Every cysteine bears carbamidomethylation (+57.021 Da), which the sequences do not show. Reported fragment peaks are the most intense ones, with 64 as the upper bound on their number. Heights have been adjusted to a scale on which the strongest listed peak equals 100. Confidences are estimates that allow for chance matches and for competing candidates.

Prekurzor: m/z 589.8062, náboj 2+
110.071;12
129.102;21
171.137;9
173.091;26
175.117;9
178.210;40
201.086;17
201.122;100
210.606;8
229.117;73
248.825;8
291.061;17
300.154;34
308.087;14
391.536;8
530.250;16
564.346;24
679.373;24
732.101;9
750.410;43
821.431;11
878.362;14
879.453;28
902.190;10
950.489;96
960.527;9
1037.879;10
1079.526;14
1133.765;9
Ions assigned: 175.117 y1 +R | 564.346 y4 +LLY | 679.373 y5 +D | 750.410 y6 +A | 879.453 y7 +E | 950.489 y8 +A | 1079.526 y9 +E | 229.117 b2 +VE | 300.154 b3 +A | 201.122 a2 | 173.091 int EA-CO | 201.086 int EA
ID: VEAEADLLYR
Confidence: 0.99
Lower-ranked matches: none in contention
Modified residues: none
Calculated monoisotopic mass: 1177.5979 Da
Mass error: -0.0 ppm
Backbone bonds with an ion: 7 of 9
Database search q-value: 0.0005
Protein: Signal peptide peptidase SppA, 67K type (sppA, A0QSH0)
Position in protein: 460-469
Neutral mass: 1177.598 Da

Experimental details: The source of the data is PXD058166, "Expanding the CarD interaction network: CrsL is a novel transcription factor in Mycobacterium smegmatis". Taxonomy: Mycolicibacterium smegmatis. Protease used: trypsin. For these measurements the instrument was Orbitrap Fusion Lumos and fragmentation was done by HCD.